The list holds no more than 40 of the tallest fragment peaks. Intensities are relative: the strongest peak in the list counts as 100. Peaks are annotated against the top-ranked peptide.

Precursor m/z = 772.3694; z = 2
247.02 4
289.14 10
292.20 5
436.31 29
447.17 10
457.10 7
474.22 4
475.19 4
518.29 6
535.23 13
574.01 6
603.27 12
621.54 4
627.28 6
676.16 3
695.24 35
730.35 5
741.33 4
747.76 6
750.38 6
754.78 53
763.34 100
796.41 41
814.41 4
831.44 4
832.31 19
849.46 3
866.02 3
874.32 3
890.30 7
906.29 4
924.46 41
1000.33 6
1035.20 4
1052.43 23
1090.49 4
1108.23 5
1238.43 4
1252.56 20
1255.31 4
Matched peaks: {"p-H2O²⁺": 763.34, "y7": 924.46, "y6": 796.41, "y5": 695.24, "y3": 436.31, "y8": 1052.43, "y10": 1252.56, "b7-NH3": 832.31, "y4": 535.23, "b5-NH3": 603.27, "y2": 289.14, "b2": 292.20, "b6-H2O": 730.35, "b7-H2O": 831.44, "b9-H2O": 1090.49, "b4-H2O": 474.22, "y7-H2O": 906.29, "b10-NH3": 1238.43, "b7": 849.46}
Leading candidate: QYSLQQTC[+57.0215]VFNR [very strong]
Intensity explained: 71% | Backbone bonds with an ion: 8 of 11 | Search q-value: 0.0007

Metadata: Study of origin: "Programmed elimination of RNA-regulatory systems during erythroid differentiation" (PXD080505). The study's record names Homo sapiens and Mus musculus. Sample details: material: sorted blood reticulocytes; method: TMT multiplexed, SPS-MS3 with FAIMS; fraction: BPRP fraction 08. The sample was digested using trypsin. Frag. method: CID. Low-resolution MS/MS; allow 0.5 m/z on fragment masses.